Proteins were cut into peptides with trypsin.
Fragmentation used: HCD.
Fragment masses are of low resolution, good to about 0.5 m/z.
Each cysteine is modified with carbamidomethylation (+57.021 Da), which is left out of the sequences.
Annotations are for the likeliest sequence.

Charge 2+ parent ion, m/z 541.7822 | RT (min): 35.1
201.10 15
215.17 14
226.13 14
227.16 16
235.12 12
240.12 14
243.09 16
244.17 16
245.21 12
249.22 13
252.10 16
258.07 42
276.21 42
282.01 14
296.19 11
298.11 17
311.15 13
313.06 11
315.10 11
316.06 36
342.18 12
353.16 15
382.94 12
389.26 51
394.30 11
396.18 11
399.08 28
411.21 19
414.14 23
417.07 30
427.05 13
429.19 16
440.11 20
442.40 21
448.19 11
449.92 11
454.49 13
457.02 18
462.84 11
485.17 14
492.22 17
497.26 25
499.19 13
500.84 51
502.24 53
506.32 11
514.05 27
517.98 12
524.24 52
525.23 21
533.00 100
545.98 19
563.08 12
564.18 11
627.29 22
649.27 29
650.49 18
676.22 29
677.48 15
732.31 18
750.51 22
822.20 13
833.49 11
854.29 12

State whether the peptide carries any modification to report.
Yes. To be listed: oxidation on M3.

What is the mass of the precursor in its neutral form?
Neutral mass: 1081.550 Da; formula: (m/z − 1.00728) × 2.

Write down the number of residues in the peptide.
Length: 9 residues.

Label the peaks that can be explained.
276.21: y(2); 389.26: y(3); 502.24: y(4); 649.27: y(5); 750.51: y(6); 315.10: b(3)-H2O; 316.06: b(3)-NH3; 417.07: b(4)-NH3; 533.00: p-H2O^2

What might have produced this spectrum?
QGM[+15.9949]TFLLEK, 99%

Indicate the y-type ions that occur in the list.
y2, y3, y4, y5 and y6.

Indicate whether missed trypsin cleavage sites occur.
It has none.